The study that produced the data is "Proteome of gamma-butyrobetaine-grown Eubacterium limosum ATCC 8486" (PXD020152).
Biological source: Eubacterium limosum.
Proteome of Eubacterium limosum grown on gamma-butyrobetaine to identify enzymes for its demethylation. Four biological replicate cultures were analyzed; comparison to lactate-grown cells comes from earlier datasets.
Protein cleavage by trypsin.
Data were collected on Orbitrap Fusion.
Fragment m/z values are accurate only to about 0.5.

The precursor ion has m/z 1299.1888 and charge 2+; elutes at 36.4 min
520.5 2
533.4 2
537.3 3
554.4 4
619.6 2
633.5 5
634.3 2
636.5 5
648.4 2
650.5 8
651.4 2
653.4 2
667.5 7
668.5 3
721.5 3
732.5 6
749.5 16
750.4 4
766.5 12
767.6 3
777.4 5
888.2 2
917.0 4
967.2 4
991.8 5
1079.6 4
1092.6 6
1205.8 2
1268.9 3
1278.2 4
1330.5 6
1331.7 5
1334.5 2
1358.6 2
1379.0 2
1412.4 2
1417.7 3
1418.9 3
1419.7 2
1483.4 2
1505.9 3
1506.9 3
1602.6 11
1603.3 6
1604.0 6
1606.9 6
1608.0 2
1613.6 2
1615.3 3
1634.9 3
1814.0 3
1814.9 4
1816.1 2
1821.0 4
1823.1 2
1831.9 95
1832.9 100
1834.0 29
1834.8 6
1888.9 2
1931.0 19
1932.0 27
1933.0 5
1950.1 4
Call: NNLVLIVPQGNTEITTIEDLGTDK
P(correct): 90%
Also possible: -
Modifications: none
Elemental formula: C112H189N29O41
Mass error: +1.3 ppm
Order taken from the database: N1-L5, P8-Q9, G10-I14, T15-I17, L20-K24
Matched peaks:
y17 iso1: 1832.9
y17: 1831.9
b18-18: 1932.0
y18: 1931.0
b7-17: 749.5
b7: 766.5
b6-17: 650.5
b6: 667.5
y10: 1092.6
b9: 991.8
y7: 777.4
b7-17 iso1: 750.4
b17: 1821.0
b18: 1950.1
b5: 554.4
y17-17: 1814.9
b6 iso1: 668.5
b14 iso1: 1506.9
y13-18: 1417.7
b7 iso1: 767.6
b5-17: 537.3
b14: 1505.9
y17-18: 1814.0
y13-18 iso1: 1418.9
y5: 533.4
y6: 648.4
y17-17 iso1: 1816.1
b6-17 iso1: 651.4